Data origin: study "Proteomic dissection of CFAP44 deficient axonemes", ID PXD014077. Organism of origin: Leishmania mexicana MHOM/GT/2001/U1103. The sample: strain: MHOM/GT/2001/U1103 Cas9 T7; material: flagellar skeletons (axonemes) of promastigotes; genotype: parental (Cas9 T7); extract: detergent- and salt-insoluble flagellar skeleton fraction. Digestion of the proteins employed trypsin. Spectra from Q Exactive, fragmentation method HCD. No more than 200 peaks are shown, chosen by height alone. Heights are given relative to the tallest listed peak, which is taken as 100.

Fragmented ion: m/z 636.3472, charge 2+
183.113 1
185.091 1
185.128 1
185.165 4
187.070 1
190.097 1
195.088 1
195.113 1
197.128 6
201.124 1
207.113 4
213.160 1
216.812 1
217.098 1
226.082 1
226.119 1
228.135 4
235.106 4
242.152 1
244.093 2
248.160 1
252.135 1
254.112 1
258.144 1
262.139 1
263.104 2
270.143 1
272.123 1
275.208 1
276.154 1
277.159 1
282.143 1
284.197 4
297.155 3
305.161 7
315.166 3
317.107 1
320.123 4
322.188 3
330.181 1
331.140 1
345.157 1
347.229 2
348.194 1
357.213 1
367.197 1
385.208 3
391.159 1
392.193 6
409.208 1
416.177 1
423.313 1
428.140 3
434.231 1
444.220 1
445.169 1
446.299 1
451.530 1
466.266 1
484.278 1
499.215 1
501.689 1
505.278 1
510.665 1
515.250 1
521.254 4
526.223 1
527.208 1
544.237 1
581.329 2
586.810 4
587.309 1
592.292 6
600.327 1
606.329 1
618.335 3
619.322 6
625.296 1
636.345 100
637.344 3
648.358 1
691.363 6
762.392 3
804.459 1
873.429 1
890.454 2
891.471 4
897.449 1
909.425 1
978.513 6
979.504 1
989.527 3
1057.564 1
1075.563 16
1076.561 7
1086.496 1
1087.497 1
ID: VPPSSLVASSAEK
Confidence: 99%
PTMs: none
Elemental formula: C55H94N14O20
Monoisotopic mass: 1270.6769 Da
Intensity explained: 59%
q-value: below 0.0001
Organism: Leishmania mexicana
Residues the ladder does not order: S10-A11, E12-K13
Assignments: y2 at 276.15 | y4 at 434.23 | y5 at 521.25 | y6 at 592.29 | y7 at 691.36 | y8 at 804.46 | y9 at 891.47 | y10 at 978.51 | y11 at 1075.56 | y12²⁺ at 586.81 | b2 at 197.13 | b6 at 581.33 | y2-H2O at 258.14 | y11-H2O at 1057.56 | prec²⁺ at 636.35 | PSS-H2O internal at 254.11 | PSS internal at 272.12 | PPS internal at 282.14 | PSSL internal at 385.21 | PSSLV internal at 484.28 | y12²⁺ 13C at 587.31 | y11 13C at 1076.56
Probable co-eluting peptide: AVIVQNSDVVTK (2+), giving y2 at 248.16 | b3 at 284.20 | y3 at 347.23 | y4 at 446.30 | y6 at 648.36 | y8 at 890.45 | y9 at 989.53